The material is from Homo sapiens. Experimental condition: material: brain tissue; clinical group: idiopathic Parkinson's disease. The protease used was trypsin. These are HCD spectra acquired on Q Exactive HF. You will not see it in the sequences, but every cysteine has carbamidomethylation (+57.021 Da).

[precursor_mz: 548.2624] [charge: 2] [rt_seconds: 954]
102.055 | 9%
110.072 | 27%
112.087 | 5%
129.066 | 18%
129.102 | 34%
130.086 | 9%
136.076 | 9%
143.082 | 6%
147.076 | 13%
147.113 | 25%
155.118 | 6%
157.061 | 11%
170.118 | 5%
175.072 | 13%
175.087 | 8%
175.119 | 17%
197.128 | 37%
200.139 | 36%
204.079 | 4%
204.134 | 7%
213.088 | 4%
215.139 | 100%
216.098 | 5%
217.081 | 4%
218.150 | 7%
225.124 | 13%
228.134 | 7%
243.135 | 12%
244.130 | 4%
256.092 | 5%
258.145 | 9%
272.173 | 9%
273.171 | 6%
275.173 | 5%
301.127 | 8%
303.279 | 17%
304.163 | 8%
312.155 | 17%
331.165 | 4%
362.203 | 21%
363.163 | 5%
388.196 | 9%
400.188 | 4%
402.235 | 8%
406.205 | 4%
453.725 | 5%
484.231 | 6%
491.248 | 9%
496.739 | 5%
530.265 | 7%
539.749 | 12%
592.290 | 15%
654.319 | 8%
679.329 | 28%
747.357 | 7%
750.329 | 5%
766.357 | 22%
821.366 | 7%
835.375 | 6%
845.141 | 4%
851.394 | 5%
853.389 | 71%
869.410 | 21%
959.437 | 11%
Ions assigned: y1 +K (147.11), y2 +Q (275.17), y3 +S (362.20), y4 +E (491.25), y5 +T (592.29), y6 +S (679.33), y7 +S (766.36), y8 +S (853.39), b2 +EI (243.14), b8 (821.37), y1-H2O (129.10), y1-NH3 (130.09), y2-NH3 (258.15), y6-H2O²⁺ (331.17), y8-H2O (835.38), b2-H2O (225.12), b3-H2O (312.16), a1 (102.06), a2 (215.14), parent-NH3²⁺ (539.75), int SS-CO (147.08), int SS-H2O (157.06), int SS (175.07), int SQ (216.10), int ES (217.08)
Leading candidate: EISSSTESQK (confidence 0.99)
PTMs: none | Chemical formula: C43H74N12O21 | Calculated mass: 1094.5091 Da | Matched intensity: 56% | Cleavages seen: 8 of 9 | From protein: Protein piccolo (PCLO, Q9Y6V0) | Residues: 1584-1593 | Organism: Homo sapiens | Observed mass: 1094.510 Da